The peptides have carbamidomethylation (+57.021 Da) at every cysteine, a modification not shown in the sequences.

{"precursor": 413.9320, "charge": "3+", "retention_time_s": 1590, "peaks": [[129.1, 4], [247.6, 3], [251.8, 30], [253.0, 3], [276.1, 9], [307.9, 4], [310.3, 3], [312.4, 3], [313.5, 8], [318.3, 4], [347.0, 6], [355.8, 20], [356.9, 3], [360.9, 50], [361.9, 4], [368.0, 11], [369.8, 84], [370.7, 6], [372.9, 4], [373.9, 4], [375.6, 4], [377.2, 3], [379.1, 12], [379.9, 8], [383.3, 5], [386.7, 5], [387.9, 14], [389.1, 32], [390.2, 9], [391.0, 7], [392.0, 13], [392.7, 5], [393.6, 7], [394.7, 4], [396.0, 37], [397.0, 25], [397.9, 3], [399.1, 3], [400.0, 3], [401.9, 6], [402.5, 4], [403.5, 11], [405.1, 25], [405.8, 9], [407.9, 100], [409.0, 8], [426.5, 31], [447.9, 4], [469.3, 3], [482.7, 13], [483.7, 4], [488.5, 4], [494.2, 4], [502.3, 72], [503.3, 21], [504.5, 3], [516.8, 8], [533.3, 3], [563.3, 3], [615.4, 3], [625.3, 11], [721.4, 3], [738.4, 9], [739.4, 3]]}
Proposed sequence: KVPVNSIILTR
Reliability: high, 99%
Modifications: none
Elemental formula: C56H102N16O15
Theoretical neutral mass: 1238.7711 Da
Mass error: +2.5 ppm
Matched intensity: 59%
Source protein: aspartate kinase (B2M23_10335, A0AAC9QUH3)
Location: 27-37
Ion assignments:
m/z 276.1: y2
m/z 389.1: y3
m/z 502.3: y4
m/z 251.8: y4^2
m/z 615.4: y5
m/z 625.3: b6
m/z 313.5: b6^2
m/z 738.4: b7
m/z 369.8: b7^2
m/z 426.5: b8^2
m/z 482.7: b9^2
m/z 533.3: b10^2
m/z 360.9: b7-H2O^2
m/z 407.9: p-H2O^3
m/z 390.2: y3 iso1
m/z 503.3: y4 iso1
m/z 739.4: b7 iso1

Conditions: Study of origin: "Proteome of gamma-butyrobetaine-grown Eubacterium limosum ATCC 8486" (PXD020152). Sample: Eubacterium limosum. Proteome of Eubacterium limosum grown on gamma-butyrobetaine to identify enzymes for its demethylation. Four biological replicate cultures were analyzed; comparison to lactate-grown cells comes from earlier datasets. Sample details: strain: ATCC 8486; genome: CP019962.1; material: cells; treatment: gamma-butyrobetaine as growth substrate; dose: 50 mM; medium: defined anaerobic low salt medium. Enzymatic digestion was performed using trypsin. Acquired on Orbitrap Fusion. Fragment m/z values are accurate only to about 0.5.